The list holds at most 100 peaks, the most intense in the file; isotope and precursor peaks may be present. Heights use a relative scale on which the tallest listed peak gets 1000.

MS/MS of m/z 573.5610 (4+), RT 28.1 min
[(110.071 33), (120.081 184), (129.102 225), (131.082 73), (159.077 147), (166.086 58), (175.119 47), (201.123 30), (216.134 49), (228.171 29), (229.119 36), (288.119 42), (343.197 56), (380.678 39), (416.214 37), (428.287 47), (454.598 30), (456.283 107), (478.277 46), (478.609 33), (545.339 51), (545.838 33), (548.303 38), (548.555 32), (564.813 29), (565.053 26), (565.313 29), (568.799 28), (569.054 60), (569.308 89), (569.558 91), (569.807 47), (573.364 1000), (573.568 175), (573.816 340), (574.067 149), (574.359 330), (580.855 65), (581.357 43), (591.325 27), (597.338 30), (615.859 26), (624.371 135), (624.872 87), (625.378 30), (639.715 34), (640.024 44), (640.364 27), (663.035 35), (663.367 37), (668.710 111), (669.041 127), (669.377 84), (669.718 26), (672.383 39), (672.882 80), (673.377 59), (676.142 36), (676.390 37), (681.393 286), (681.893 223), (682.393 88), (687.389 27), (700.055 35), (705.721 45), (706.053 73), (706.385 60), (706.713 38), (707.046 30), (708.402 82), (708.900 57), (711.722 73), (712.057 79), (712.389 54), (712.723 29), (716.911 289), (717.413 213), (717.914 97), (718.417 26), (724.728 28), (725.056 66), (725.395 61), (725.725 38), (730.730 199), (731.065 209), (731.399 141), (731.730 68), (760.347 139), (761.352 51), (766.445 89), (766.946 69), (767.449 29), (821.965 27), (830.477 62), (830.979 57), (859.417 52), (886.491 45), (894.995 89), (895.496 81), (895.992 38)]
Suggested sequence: TGESKEQVANSAFVERVRKR
Certainty: 99%
Mods: none
Formula: C96H163N33O32
Calculated mass: 2290.2142 Da
Precursor error: +0.3 ppm
Explained intensity: 59%
Bonds covered: 12 of 19
Protein match: Heat shock protein HSP 90-beta (HSP90AB1, P08238)
Location: 487-506
Observed mass: 2290.215 Da
What each peak is: [(120.081, "immonium F"), (131.082, "a2"), (159.077, "b2"), (175.119, "y1"), (201.123, "internal VE-CO"), (216.134, "internal SK"), (229.119, "internal VE"), (288.119, "b3"), (380.678, "b7++"), (454.598, "y11+++"), (478.277, "y12+++"), (478.609, "y12+++ 13C"), (545.339, "y8++"), (545.838, "y8++ 13C"), (548.303, "y19++++"), (548.555, "y19++++ 13C"), (569.054, "precursor-H2O++++"), (569.308, "precursor-NH3++++"), (569.558, "precursor-NH3++++ 13C"), (569.807, "precursor-NH3++++ 13C2"), (580.855, "y9++"), (581.357, "y9++ 13C"), (615.859, "y10-NH3++"), (624.371, "y10++"), (624.872, "y10++ 13C"), (625.378, "y10++ 13C2"), (668.710, "y17+++"), (669.041, "y17+++ 13C"), (669.377, "y17+++ 13C2"), (672.383, "y11-H2O++"), (672.882, "y11-NH3++"), (673.377, "y11-NH3++ 13C"), (681.393, "y11++"), (681.893, "y11++ 13C"), (682.393, "y11++ 13C2"), (708.402, "y12-NH3++"), (708.900, "y12-NH3++ 13C"), (711.722, "y18+++"), (712.057, "y18+++ 13C"), (712.389, "y18+++ 13C2"), (712.723, "y18+++ 13C3"), (716.911, "y12++"), (717.413, "y12++ 13C"), (717.914, "y12++ 13C2"), (718.417, "y12++ 13C3"), (730.730, "y19+++"), (731.065, "y19+++ 13C"), (731.399, "y19+++ 13C2"), (731.730, "y19+++ 13C3"), (760.347, "b7"), (761.352, "b7 13C"), (766.445, "y13++"), (766.946, "y13++ 13C"), (767.449, "y13++ 13C2"), (821.965, "y14-NH3++"), (830.477, "y14++"), (830.979, "y14++ 13C"), (859.417, "b8"), (886.491, "y15-NH3++"), (894.995, "y15++"), (895.496, "y15++ 13C"), (895.992, "y15++ 13C2")]

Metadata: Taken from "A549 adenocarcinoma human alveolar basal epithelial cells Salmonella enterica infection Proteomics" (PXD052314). The study's record names Escherichia coli and Homo sapiens. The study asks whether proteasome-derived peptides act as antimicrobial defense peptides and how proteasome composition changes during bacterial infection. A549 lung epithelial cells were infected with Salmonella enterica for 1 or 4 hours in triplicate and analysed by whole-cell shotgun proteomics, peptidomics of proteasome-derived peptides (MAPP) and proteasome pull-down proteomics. Experimental condition: strain: A549; material: cells. The peptides were measured without protease digestion. The instrument in this experiment was Orbitrap Exploris 480; ions were fragmented by HCD.